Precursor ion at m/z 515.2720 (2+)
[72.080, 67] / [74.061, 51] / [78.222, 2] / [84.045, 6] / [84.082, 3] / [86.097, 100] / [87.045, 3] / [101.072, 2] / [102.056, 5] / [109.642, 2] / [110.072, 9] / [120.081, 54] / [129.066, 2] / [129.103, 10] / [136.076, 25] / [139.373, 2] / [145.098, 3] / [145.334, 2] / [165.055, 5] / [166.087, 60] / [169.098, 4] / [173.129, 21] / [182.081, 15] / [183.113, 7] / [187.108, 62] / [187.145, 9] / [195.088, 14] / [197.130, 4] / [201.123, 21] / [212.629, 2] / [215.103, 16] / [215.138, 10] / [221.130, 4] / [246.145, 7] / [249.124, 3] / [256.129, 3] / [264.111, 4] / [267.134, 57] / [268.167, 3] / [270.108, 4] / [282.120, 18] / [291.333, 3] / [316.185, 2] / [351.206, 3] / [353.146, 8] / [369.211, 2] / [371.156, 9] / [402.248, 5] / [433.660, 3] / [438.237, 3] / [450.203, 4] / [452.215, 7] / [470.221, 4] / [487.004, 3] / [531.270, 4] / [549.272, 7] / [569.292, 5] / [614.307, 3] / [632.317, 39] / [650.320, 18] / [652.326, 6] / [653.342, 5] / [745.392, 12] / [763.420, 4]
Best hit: GHSPAVTITF
Confidence: firm
PTMs: none | Monoisotopic mass: 1028.5291 Da | Intensity explained: 71% | Backbone bonds with an ion: 7 of 9 | Source protein: Cation-independent mannose-6-phosphate receptor (IGF2R, P11717) | Location: 277-286 | Organism: Homo sapiens
Fragment matches: Imm-V 72.080 | Imm-T 74.061 | Imm-L/I 86.097 | Imm-H 110.072 | Imm-F 120.081 | y1 166.087 | PA internal 169.098 | VT-CO internal 173.129 | VT-H2O internal 183.113 | TI-CO internal 187.145 | b2 195.088 | TI-H2O internal 197.130 | VT internal 201.123 | TI internal 215.138 | y2-H2O 249.124 | SPA internal 256.129 | b3-H2O 264.111 | y2 267.134 | PAV internal 268.167 | b3 282.120 | TIT internal 316.185 | PAVT internal 369.211 | b5 450.203 | b6-H2O 531.270 | b6 549.272 | b7-H2O 632.317 | b7 650.320 | b8-H2O 745.392 | b8 763.420

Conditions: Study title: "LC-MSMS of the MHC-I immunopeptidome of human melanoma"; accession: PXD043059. Source organism: Homo sapiens. The sample: extract: MHC class I immunoprecipitated peptides. A protease was not used on the sample before the peptides were measured. The instrument was orbitrap.